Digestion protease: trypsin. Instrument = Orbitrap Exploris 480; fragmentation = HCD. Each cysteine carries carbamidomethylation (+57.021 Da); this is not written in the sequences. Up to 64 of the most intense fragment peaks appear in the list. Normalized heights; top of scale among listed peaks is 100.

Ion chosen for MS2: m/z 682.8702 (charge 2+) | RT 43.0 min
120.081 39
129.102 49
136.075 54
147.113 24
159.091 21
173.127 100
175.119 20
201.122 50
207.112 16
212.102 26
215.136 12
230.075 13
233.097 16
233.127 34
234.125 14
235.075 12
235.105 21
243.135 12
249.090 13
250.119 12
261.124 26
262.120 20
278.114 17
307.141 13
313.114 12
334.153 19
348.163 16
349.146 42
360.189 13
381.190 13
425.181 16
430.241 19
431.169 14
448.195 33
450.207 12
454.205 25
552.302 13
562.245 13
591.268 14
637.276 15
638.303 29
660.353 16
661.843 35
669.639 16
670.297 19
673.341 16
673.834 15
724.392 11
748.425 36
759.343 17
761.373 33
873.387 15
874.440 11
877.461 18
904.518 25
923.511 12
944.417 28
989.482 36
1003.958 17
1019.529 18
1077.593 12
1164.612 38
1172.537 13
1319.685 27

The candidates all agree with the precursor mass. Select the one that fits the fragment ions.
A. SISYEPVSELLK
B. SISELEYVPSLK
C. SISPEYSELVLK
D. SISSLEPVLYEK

D, that is, SISSLEPVLYEK.

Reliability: 99%
Annotated peaks: 173.127 [a2], 136.075 [imm. Y], 201.122 [b2], 129.102 [y1-H2O], 1164.612 [y10], 748.425 [y6], 147.113 [y1], 877.461 [y7], 552.302 [y4], 1077.593 [y9]